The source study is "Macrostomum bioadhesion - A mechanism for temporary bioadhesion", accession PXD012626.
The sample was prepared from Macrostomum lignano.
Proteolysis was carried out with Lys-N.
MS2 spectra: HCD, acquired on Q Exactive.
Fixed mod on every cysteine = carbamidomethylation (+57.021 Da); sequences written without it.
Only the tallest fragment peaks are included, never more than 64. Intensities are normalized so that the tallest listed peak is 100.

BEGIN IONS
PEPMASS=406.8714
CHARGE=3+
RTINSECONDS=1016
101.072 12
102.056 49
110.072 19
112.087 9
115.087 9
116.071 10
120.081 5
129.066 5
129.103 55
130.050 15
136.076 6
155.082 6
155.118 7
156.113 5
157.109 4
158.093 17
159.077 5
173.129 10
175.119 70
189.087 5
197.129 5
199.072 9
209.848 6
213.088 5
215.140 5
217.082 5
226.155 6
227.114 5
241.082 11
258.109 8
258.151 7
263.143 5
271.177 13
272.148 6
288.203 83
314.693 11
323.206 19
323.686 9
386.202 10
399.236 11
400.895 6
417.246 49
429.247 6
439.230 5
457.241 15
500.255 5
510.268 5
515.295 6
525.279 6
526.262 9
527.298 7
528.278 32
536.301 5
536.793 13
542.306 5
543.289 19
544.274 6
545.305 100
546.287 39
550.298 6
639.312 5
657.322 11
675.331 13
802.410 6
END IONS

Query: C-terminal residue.
Arginine, written R.

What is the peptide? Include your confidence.
* KAGEASEEELR [99%]

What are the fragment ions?
288.203: y(2)
175.119: y(1)
102.056: Imm-E
417.246: y(3)
546.287: y(4)
528.278: y(4)-H2O
158.093: y(1)-NH3
457.241: b(5)
675.331: y(5)
271.177: y(2)-NH3
101.072: int(AG-CO)
657.322: y(5)-H2O
399.236: y(3)-H2O
386.202: b(4)
526.262: b(6)-H2O
199.072: int(SE-H2O)
112.087: Imm-R-NH3
258.109: int(AGE)
544.274: b(6)
429.247: a(5)
217.082: int(SE)
189.087: int(SE-CO)
439.230: b(5)-H2O
129.066: int(AG)
159.077: int(AS)
157.109: y(1)-H2O

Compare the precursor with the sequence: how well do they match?
The m/z should be 406.8702 in theory, so the error is +2.9 ppm.

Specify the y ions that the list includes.
y1, y2, y3, y4 and y5.

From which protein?
60S ribosomal protein L13 (BOX15_Mlig018539g2, A0A267GDA5), residues 138 to 148 (other genes whose proteins hold it: 3).

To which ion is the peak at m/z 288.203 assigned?
The peak at m/z 288.203 is y(2): the last 2 residues (LR), charge 1+.